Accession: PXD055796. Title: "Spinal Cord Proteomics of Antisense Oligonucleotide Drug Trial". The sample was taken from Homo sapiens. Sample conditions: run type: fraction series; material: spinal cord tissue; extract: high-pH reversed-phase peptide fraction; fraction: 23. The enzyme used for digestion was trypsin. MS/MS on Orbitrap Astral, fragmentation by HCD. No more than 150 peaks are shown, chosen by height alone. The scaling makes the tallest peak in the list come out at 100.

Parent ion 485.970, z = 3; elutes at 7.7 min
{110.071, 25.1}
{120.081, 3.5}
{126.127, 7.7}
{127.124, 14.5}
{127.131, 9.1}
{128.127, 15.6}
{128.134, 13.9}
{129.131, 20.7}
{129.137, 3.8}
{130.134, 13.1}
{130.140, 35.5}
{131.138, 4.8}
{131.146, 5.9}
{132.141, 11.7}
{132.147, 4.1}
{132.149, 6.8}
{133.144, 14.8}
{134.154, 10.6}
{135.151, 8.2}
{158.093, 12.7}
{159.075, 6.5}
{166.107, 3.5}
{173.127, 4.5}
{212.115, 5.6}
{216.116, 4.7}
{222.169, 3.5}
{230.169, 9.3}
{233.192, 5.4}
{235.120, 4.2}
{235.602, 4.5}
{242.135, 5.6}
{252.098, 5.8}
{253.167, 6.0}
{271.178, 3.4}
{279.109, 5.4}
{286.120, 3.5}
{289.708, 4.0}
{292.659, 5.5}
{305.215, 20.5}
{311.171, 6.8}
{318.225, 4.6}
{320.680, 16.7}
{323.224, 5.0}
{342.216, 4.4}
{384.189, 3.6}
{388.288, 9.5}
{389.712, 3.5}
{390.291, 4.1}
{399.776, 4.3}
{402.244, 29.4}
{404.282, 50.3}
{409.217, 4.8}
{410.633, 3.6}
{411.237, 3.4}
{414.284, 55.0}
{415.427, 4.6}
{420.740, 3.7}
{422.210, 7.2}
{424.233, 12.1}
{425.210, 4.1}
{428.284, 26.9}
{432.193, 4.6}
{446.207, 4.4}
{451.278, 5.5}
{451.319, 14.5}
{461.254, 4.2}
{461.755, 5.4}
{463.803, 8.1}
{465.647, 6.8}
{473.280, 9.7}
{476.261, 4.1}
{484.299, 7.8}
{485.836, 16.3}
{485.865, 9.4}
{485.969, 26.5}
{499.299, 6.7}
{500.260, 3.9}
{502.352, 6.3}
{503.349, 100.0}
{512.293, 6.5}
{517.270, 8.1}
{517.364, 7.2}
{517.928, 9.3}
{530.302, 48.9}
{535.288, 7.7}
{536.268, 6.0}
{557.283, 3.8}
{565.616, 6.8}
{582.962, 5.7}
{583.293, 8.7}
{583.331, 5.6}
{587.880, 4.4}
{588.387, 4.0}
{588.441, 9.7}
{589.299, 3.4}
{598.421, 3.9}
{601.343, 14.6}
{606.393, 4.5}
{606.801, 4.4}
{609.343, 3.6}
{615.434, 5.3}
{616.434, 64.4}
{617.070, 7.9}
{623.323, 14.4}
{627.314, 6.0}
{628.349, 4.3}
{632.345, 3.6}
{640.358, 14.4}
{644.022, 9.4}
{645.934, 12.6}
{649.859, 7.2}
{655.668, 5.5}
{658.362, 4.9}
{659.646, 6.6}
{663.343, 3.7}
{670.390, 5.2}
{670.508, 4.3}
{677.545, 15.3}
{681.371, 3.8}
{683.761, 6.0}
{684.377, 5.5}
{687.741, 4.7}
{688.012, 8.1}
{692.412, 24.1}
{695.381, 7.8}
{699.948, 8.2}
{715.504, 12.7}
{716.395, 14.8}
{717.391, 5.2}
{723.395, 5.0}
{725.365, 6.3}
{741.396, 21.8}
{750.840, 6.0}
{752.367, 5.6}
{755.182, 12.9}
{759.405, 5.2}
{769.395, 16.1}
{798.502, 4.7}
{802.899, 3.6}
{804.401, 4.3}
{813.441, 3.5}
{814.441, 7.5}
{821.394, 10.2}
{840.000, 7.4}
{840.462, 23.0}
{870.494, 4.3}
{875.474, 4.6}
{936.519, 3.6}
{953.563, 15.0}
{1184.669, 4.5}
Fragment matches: 402.24 = y4 | 473.28 = y5 | 530.30 = y6 | 601.34 = y7 | 658.36 = y8 | 741.40 = y9 | 840.46 = y10 | 420.74 = y10++ | 404.28 = b1 | 503.35 = b2 | 616.43 = b3 | 715.50 = b4 | 158.09 = y1-NH3 | 292.66 = y7-NH3++ | 723.40 = y9-H2O | 936.52 = y11-NH3 | 598.42 = b3-H2O | 588.44 = a3 | 485.97 = prec+++ | 311.17 = int VT[Dehydrated]GA | 305.22 = cleaved tag | 126.13 = reporter | 127.12 = reporter | 127.13 = reporter | 128.13 = reporter | 128.13 = reporter | 129.13 = reporter | 129.14 = reporter | 130.13 = reporter | 130.14 = reporter | 131.14 = reporter | 131.15 = reporter | 132.14 = reporter | 132.15 = reporter | 132.15 = reporter | 133.14 = reporter | 134.15 = reporter | 135.15 = reporter
Peptide call: [TMTpro]-VVLVT[Dehydrated]GAGAGLGR
Confidence: fairly confident, 85%
Chemical formula: C59[13C]7H115N17[15N]2O17 | Monoisotopic mass: 1454.8894 Da | Share of listed intensity explained: 45% | Bonds covered: 9 of 12 | Protein: Peroxisomal multifunctional enzyme type 2 (HSD17B4, P51659) | Position in protein: 11-23 | Protein's organism: Homo sapiens | Observed mass: 1454.888 Da